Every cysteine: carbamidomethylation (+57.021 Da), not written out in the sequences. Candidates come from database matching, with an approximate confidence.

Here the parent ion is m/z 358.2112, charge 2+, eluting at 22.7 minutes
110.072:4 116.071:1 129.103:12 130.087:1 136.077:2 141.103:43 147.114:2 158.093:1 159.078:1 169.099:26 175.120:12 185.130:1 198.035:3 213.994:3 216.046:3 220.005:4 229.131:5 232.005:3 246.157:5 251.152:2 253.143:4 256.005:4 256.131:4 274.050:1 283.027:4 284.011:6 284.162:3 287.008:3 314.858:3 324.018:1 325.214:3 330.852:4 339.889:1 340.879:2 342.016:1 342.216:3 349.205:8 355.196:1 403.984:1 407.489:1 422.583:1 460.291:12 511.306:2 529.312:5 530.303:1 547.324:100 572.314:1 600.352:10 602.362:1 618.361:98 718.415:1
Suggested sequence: PASTIAR
How sure: secure
Molecular formula: C30H54N10O10 | Calculated monoisotopic mass: 714.4024 Da | Error: +7.6 ppm | Intensity explained: 79% | Bond coverage: 5 of 6 | Protein match: Lysine-rich nucleolar protein 1 (KNOP1, Q1ED39) | Neutral mass: 714.408 Da
Labelled peaks: a2 at 141.103; y1-NH3 at 158.093; internal AS at 159.078; b2 at 169.099; y1 at 175.120; internal IA at 185.130; y2-NH3 at 229.131; y2 at 246.157; b3 at 256.131; y3-NH3 at 342.216; parent-H2O++ at 349.205; y4 at 460.291; y5-H2O at 529.312; y5-NH3 at 530.303; y5 at 547.324; y6-H2O at 600.352; y6 at 618.361

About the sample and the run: organism=Homo sapiens. Digestion enzyme: trypsin. The fragmentation method was HCD.